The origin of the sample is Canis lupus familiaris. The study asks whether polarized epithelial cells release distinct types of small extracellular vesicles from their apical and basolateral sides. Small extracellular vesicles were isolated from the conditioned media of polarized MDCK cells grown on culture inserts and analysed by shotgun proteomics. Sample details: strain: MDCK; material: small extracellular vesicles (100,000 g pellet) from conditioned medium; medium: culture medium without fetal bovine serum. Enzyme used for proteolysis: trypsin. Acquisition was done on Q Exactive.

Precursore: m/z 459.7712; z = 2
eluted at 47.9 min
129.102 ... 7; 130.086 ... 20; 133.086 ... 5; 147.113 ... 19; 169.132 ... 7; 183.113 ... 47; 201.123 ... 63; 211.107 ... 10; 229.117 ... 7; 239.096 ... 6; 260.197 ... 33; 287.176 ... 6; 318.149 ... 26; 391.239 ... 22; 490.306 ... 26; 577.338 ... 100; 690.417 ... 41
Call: EVISVMLK
Match confidence: 99%
Lower-ranked matches: none
Matched intensity: 84% | Protein: Transcobalamin-2 (TCN2, A0A8C0TJF2) | Observed mass: 917.528 Da | Residues whose order the peaks leave open: E1-V2
Fragment annotation:
129.10,y1-H2O
130.09,y1-NH3
147.11,y1
201.12,a2
211.11,b2-H2O
229.12,b2
260.20,y2
318.15,internal-SVM
391.24,y3
490.31,y4
577.34,y5
690.42,y6